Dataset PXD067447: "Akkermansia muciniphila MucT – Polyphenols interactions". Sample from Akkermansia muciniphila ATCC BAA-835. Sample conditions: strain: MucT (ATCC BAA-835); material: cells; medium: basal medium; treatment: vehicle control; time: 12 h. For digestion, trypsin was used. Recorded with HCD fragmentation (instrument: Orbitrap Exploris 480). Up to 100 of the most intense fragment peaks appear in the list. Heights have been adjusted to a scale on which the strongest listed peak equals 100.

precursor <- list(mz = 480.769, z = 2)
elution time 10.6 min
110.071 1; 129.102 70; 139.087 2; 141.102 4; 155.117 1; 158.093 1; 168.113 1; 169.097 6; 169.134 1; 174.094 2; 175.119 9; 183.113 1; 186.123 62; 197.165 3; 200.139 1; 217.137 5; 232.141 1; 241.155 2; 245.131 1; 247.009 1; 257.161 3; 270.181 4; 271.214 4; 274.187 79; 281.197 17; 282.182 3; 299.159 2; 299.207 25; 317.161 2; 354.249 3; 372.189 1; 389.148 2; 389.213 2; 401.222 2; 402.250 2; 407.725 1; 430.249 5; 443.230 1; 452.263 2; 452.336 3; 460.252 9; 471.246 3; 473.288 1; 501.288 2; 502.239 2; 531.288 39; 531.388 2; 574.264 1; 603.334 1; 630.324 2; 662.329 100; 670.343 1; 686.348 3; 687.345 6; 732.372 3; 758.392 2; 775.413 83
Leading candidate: GKIMAADVR
Confidence: 99%
Elemental formula: C40H73N13O12S
Intensity explained: 79%
Backbone bonds with an ion: 7 of 8
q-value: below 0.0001
From protein: Biotin/lipoyl attachment domain-containing protein (Amuc_0947, B2UQP4)
Protein positions: 120-128
Measured neutral mass: 959.523 Da
Order not fixed by the main ion series: G1-K2
Ion assignments:
m/z 158.093: y1-NH3
m/z 168.113: b2-H2O
m/z 169.097: b2-NH3
m/z 175.119: y1
m/z 186.123: b2
m/z 217.137: internal IM-CO
m/z 245.131: internal IM
m/z 257.161: y2-NH3
m/z 271.214: a3
m/z 274.187: y2
m/z 281.197: b3-H2O
m/z 282.182: b3-NH3
m/z 299.207: b3
m/z 372.189: y3-NH3
m/z 389.148: internal MAAD
m/z 389.213: y3
m/z 402.250: a4
m/z 430.249: b4
m/z 460.252: y4
m/z 473.288: a5
m/z 501.288: b5
m/z 531.288: y5
m/z 662.329: y6
m/z 687.345: b7
m/z 758.392: y7-NH3
m/z 775.413: y7